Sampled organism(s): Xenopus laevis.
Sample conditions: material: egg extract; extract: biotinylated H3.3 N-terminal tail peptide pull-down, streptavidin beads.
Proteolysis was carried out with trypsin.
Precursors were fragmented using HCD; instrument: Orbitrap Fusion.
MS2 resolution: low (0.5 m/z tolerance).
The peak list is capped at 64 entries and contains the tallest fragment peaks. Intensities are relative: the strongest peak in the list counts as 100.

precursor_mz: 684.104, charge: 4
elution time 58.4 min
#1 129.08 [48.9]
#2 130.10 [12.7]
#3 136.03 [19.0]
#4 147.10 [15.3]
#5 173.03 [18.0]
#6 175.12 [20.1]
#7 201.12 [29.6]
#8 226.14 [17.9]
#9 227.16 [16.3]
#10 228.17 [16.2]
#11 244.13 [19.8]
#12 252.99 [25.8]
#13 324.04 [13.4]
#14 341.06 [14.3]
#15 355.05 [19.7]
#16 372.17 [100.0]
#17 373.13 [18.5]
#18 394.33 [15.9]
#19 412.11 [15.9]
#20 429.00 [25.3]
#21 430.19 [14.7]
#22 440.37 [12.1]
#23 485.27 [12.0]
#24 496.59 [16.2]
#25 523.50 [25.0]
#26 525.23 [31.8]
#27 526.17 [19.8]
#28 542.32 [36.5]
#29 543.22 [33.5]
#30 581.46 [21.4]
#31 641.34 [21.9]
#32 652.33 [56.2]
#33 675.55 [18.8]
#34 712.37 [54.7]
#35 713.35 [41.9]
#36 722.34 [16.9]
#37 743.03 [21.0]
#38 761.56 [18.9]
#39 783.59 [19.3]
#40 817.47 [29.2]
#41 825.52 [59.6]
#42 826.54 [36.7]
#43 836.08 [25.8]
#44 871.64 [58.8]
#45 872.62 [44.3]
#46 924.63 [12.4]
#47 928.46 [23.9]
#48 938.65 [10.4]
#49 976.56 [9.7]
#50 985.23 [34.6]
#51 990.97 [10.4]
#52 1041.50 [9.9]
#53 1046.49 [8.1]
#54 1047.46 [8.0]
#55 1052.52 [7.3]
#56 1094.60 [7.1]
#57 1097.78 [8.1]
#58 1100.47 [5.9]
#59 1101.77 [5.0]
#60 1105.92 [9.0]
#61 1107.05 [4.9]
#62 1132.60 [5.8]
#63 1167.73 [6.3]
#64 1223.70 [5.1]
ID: DHASIQINIAEVDKVTGRFNSQYK [high]
Protein: Small ribosomal subunit protein eS21 (rps21, Q6AZJ9)
Protein's organism: Xenopus laevis
Neutral mass: 2732.387 Da
Order not shown by the fragments: D1-H2, S4-I5, E11-V12, D13-V15, T16-N20, S21-Y23
Ion assignments: 129.08: y(1)-H2O; 136.03: immonium Y; 147.10: y(1); 252.99: b(2); 324.04: b(3); 440.37: b(8)++; 525.23: y(4); 581.46: y(15)+++; 652.33: b(6); 722.34: y(12)++; 817.47: b(15)++; 836.08: y(14)++; 871.64: y(15)++; 928.46: y(16)++; 985.23: y(17)++; 1041.50: y(18)++; 1046.49: b(10)-NH3; 1100.47: y(9); 1105.92: y(19)++